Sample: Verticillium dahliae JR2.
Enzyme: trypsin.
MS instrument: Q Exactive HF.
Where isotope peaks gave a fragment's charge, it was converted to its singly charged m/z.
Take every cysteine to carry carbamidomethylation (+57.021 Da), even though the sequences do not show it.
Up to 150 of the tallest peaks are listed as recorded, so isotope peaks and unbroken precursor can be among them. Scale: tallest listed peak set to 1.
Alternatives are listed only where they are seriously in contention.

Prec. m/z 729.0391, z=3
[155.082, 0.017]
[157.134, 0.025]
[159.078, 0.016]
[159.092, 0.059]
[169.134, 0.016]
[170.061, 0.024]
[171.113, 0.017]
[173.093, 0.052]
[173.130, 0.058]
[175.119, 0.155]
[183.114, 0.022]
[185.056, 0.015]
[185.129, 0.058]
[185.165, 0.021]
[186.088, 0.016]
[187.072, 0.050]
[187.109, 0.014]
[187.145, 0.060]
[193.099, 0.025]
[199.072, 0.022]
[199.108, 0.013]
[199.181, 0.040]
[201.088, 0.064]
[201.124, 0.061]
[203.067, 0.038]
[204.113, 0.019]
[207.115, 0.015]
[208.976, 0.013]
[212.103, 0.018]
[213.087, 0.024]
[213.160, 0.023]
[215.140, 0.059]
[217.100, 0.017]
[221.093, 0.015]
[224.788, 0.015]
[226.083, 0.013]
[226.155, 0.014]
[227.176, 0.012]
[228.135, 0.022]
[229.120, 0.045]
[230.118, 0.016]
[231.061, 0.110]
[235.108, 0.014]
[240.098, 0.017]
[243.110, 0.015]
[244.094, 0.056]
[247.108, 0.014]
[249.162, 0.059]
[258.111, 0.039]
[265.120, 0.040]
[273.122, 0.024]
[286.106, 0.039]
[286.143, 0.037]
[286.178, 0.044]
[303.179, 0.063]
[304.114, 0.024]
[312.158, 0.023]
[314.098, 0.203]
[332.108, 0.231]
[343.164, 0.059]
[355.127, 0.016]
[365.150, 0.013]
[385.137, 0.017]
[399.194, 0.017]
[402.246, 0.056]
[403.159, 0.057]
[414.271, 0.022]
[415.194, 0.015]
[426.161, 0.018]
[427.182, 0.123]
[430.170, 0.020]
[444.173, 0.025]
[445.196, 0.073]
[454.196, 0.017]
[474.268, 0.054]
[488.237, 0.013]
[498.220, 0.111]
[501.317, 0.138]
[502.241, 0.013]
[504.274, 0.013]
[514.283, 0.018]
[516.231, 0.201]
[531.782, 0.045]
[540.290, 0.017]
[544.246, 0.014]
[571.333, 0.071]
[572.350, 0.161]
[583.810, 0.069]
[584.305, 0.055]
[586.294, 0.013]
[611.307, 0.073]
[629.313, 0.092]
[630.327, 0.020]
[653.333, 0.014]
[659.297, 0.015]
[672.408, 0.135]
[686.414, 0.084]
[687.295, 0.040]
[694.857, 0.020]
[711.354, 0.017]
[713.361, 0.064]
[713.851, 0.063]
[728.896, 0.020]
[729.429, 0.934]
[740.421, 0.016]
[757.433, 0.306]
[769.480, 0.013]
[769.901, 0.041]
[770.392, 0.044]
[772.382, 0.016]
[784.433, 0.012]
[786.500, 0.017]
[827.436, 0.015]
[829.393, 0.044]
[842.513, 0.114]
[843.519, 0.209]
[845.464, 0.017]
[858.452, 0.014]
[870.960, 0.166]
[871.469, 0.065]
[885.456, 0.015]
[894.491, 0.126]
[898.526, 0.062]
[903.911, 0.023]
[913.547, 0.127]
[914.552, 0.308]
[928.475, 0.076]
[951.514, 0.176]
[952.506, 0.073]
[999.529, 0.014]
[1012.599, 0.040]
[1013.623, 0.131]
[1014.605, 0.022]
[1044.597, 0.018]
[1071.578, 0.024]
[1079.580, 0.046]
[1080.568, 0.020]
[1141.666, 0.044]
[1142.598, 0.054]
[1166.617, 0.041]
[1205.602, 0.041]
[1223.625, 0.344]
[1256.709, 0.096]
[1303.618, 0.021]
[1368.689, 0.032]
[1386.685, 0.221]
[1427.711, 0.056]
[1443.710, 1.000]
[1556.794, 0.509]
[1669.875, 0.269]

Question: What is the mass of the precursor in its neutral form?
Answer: That works out to 2184.095 Da: (m/z − 1.00728) × 3.

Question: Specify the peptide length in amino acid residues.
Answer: 21 residues in total.

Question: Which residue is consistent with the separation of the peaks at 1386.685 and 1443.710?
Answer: The observed gap, 57.025, agrees with the residue mass of glycine (G), 57.021.

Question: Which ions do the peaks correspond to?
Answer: 157.134: int(LA-CO), 171.113: int(IG), 175.119: y1, 185.129: int(LA), 186.088: int(QG), 187.145: int(TL-CO), 193.099: int(GY-CO), 199.181: int(LI-CO), 203.067: a2, 215.140: int(TL), 221.093: int(GY), 227.176: int(LI), 228.135: int(LN), 231.061: b2, 243.110: int(GQG), 273.122: int(GSQ), 286.178: int(TLA), 304.114: a3, 314.098: b3-H2O, 332.108: b3, 402.246: y3, 427.182: b4-H2O, 445.196: b4, 488.237: a5, 498.220: b5-H2O, 516.231: b5, 531.782: y10-NH3++, 540.290: y10++, 572.350: y5, 583.810: y11++, 611.307: b6-H2O, 629.313: b6, 713.851: y14-NH3++, 757.433: y7, 769.901: y15-H2O++, 770.392: y15-NH3++, 870.960: y17++, 871.469: y17++ isotope, 894.491: y8, 951.514: y9, 1079.580: y10, 1223.625: y12, 1368.689: y13-H2O, 1386.685: y13, 1443.710: y14, 1556.794: y15, 1669.875: y16

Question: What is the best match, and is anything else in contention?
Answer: DDTLALIGYGSQGHGQGLNLR (prob. 99%)

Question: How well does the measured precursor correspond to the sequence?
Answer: Theory gives m/z 729.0381; the error is then +1.4 ppm.

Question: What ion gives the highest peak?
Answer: You are looking at y14 at m/z 1443.710, which corresponds to the last 14 residues (GYGSQGHGQGLNLR), charge 1+.

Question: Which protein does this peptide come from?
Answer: Ketol-acid reductoisomerase, mitochondrial (BJF96_g7234, A0A2J8BXJ1), residues 84 to 104.